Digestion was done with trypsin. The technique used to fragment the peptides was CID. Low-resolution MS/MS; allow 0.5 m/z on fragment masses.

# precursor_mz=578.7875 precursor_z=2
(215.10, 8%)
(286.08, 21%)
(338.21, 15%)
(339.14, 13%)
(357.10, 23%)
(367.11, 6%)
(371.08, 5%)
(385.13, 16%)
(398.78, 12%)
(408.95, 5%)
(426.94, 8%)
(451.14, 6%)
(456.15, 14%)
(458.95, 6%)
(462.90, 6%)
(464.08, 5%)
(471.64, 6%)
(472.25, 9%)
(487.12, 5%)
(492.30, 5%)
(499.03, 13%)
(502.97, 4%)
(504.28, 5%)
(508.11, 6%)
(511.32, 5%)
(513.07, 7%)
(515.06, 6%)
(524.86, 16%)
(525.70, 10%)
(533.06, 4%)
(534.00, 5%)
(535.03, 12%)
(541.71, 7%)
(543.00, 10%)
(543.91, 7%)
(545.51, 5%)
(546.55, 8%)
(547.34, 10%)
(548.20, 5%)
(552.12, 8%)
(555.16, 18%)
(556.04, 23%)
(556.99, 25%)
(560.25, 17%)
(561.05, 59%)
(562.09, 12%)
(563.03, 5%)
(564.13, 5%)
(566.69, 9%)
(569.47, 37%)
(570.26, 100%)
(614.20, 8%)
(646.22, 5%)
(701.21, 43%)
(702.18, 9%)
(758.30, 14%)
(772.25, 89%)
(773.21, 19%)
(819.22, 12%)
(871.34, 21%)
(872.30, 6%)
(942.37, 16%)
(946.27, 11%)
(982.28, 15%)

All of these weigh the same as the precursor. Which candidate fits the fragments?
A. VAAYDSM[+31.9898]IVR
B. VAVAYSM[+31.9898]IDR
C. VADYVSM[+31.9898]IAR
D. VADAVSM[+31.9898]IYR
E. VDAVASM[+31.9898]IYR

VDAVASM[+31.9898]IYR, choice E. b and y ion matches: 1 for A, 4 for B, 4 for C, 11 for D and 15 for E.

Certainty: 90%
Fragment ions: 215.10 [b2], 286.08 [b3], 338.21 [y2], 357.10 [a4], 367.11 [b4-H2O], 385.13 [b4], 451.14 [y3], 456.15 [b5], 471.64 [y8++], 569.47 [precursor-H2O++], 614.20 [y4], 701.21 [y5], 702.18 [y5 M+1], 772.25 [y6], 773.21 [y6 M+1], 819.22 [b8], 871.34 [y7], 872.30 [y7 M+1], 942.37 [y8], 982.28 [b9]